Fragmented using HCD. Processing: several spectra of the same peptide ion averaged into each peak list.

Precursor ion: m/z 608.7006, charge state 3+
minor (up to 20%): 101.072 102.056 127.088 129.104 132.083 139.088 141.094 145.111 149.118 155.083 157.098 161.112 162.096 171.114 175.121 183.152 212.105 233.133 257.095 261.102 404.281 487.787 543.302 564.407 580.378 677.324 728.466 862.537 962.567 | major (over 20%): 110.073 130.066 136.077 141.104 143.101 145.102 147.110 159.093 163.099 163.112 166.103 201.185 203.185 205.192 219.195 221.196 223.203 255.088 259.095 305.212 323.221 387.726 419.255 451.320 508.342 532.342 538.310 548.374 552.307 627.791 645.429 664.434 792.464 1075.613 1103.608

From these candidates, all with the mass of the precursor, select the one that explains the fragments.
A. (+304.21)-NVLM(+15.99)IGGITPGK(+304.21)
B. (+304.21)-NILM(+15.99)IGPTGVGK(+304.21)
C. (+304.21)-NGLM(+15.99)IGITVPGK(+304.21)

Choice B, (+304.21)-NILM(+15.99)IGPTGVGK(+304.21). Match counts for b and y ions: 3 for A, 9 for B and 3 for C.

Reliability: secure
Explained peaks:
- 451.320: y1
- 508.342: y2
- 664.434: y4
- 862.537: y6
- 419.255: b1
- 532.342: b2
- 645.429: b3
- 792.464: b4
- 962.567: b6
- 728.466: b4-CH4SO
- 305.212: tag ion